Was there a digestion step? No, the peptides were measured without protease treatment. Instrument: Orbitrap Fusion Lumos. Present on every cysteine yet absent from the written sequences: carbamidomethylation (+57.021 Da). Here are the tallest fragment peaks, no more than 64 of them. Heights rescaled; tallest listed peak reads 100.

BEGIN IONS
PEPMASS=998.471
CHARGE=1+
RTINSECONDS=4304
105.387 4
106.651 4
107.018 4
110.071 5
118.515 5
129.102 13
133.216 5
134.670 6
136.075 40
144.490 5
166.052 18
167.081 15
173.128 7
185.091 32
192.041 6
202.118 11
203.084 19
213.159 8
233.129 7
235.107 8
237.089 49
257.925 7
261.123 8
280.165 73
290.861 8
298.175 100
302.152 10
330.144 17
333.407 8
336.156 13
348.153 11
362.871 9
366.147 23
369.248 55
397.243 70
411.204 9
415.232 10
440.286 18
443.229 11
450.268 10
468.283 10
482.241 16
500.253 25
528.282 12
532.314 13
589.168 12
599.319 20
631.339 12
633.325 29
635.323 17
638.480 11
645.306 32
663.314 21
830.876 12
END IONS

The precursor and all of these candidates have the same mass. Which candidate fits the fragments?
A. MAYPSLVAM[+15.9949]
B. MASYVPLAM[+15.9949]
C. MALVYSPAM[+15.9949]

Answer: A, MAYPSLVAM[+15.9949]. b and y ions matched: 7 for A, 3 for B and 4 for C.

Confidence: 99%
Fragment ions: 166.052: y_1 +M[+15.9949] | 237.089: y_2 +A | 336.156: y_3 +V | 633.325: y_6 +PSL | 203.084: b_2 +MA | 366.147: b_3 +Y | 663.314: b_6 +PSL | 645.306: b_6-H2O | 635.323: a_6 | 280.165: internal PSL-H2O | 298.175: internal PSL | 330.144: internal YPS-H2O | 348.153: internal YPS | 397.243: internal PSLV | 468.283: internal PSLVA | 136.075: imm Y